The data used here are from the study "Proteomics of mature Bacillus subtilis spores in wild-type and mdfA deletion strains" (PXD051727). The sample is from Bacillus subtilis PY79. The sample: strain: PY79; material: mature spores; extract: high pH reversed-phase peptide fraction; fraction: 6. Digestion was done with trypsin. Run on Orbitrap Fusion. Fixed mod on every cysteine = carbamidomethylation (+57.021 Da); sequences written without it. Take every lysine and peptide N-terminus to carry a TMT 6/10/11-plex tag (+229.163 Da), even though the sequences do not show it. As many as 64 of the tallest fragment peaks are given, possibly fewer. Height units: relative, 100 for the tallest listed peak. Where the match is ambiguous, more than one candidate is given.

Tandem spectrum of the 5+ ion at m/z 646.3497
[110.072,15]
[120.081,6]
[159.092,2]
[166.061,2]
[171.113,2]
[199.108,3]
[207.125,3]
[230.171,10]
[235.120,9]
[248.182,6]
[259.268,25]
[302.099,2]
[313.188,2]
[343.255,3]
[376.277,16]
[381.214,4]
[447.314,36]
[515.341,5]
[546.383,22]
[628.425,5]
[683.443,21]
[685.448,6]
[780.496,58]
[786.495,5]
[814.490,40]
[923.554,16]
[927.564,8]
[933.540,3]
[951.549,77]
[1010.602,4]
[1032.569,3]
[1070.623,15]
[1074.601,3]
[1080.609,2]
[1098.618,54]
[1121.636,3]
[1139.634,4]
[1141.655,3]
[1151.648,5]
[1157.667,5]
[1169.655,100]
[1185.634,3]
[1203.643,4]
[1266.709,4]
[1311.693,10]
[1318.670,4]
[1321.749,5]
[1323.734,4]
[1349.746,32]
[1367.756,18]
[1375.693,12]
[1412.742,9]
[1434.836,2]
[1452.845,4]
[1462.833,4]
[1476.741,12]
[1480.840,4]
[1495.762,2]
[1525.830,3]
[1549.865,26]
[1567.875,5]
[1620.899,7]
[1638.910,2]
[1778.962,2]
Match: LTALGEHFAPTLSALTGDEM(+15.99)FPHVAK
Match confidence: 0.99
Runners-up: nothing close
Modifications: oxidation on M20
Calculated mass: 3226.7102 Da
Backbone bonds with an ion: 24 of 25
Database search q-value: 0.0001
Protein's organism: Bacillus subtilis
Measured neutral mass: 3226.712 Da
Peaks accounted for: [(376.277, "y1"), (447.314, "y2"), (546.383, "y3"), (683.443, "y4"), (780.496, "y5"), (927.564, "y6"), (1074.601, "y7"), (1203.643, "y8"), (1318.670, "y9"), (1375.693, "y10"), (1476.741, "y11"), (343.255, "b1"), (515.341, "b3"), (628.425, "b4"), (685.448, "b5"), (814.490, "b6"), (951.549, "b7"), (1098.618, "b8"), (1169.655, "b9"), (1266.709, "b10"), (1367.756, "b11"), (1480.840, "b12"), (1567.875, "b13"), (1638.910, "b14"), (1010.602, "y7-CH4SO"), (1185.634, "y8-H2O"), (1311.693, "y10-CH4SO"), (1412.742, "y11-CH4SO"), (1525.830, "y12-CH4SO"), (933.540, "b7-H2O"), (1080.609, "b8-H2O"), (1151.648, "b9-H2O"), (1349.746, "b11-H2O"), (1462.833, "b12-H2O"), (1549.865, "b13-H2O"), (1620.899, "b14-H2O"), (786.495, "a6"), (923.554, "a7"), (1070.623, "a8"), (1141.655, "a9"), (1452.845, "a12"), (171.113, "int. LG"), (199.108, "int. PT"), (207.125, "int. PH-CO"), (235.120, "int. PH"), (302.099, "int. GDE"), (110.072, "immonium H"), (120.081, "immonium F"), (230.171, "cleaved tag")]